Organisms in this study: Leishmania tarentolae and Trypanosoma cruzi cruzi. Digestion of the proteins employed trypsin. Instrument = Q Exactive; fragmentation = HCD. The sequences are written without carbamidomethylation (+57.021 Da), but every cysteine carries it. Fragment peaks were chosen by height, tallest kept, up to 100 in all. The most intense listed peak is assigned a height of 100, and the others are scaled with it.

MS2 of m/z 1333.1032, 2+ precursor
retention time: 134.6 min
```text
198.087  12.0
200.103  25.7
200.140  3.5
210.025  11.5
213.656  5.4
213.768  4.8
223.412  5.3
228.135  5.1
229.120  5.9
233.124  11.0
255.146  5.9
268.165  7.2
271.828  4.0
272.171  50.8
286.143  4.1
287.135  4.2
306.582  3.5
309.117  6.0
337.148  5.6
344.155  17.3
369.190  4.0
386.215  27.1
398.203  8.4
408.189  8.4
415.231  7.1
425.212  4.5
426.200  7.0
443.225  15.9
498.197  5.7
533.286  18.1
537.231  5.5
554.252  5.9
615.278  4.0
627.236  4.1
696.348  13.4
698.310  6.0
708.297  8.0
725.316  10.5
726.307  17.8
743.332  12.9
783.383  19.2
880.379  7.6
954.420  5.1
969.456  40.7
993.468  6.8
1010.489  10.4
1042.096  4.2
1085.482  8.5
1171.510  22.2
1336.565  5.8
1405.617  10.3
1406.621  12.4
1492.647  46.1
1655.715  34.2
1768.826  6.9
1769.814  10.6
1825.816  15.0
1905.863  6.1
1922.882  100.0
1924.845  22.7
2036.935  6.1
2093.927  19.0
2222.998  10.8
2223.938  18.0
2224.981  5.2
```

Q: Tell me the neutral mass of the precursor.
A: Mass (neutral) 2664.192 Da, computed as (m/z − 1.00728) × 2.

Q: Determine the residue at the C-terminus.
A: Residue: arginine (R).

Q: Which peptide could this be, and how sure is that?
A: GSAQVEGNPGLYSAYSDWSYFNPR
Match confidence: 0.99
Other contenders: none close

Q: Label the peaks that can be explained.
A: b3-18 = 198.09, int. AQ = 200.10, int. QV-28 = 200.14, int. QV = 228.14, int. VE = 229.12, y2-17 = 255.15, int. PGL = 268.17, y2 = 272.17, int. SAQ = 287.14, b4 = 344.16, y3-17 = 369.19, y3 = 386.22, a5 = 415.23, b5-18 = 425.21, b5-17 = 426.20, b5 = 443.23, y4 = 533.29, b6-18 = 554.25, y5 = 696.35, b8-18 = 725.32, b8-17 = 726.31, b8 = 743.33, y6 = 783.38, b10-17 = 880.38, y7 = 969.46, b11-17 = 993.47, b11 = 1010.49, y9 = 1171.51, y11 = 1405.62, y11+i = 1406.62, y12 = 1492.65, y13 = 1655.72, y15 = 1825.82, y16-17 = 1905.86, y16 = 1922.88, y17 = 2036.94, y18 = 2093.93, y19 = 2223.00

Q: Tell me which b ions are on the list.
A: b4, b5, b8 and b11.

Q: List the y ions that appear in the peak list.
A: y2, y3, y4, y5, y6, y7, y9, y11, y12, y13, y15, y16, y17, y18 and y19.

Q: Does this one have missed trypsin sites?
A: None were missed.

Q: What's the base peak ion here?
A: m/z 1922.882, ion y16, the last 16 residues (PGLYSAYSDWSYFNPR), charge 1+.